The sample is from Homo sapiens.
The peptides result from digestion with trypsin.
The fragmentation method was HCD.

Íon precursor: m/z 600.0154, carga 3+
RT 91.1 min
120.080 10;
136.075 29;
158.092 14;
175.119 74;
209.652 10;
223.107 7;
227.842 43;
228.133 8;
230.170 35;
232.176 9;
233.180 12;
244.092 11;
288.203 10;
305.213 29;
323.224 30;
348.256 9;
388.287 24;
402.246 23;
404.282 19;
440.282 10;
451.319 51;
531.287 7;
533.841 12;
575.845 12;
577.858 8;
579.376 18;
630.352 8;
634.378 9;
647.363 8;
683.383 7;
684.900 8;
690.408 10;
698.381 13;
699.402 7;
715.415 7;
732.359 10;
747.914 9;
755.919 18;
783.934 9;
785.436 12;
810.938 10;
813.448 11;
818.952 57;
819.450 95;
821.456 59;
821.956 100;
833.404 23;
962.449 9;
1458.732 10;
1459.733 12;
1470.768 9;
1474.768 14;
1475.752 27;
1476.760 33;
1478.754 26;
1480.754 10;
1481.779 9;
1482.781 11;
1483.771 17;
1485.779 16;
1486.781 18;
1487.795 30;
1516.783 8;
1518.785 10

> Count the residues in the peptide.
10 residues in total.

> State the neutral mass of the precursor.
Result 1797.024 Da; calc: (m/z − 1.00728) × 3.

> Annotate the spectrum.
y1 175.12, y2 288.20, y3 402.25, y4 531.29, y6 732.36, y7 833.40, y8 962.45, b1 404.28, b4(2+) 533.84, b6(2+) 634.38, b8(2+) 755.92, y1-NH3 158.09, cleaved tag 305.21

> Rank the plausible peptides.
[+304.2071]-VK[+304.2071]ETSNENLR
Match probability: 0.99
Lower-ranked matches: none close

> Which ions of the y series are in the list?
y1, y2, y3, y4, y6, y7 and y8.

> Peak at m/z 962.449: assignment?
m/z: 962.449 | Ion: y8 | Description: the last 8 residues (ETSNENLR), charge 1+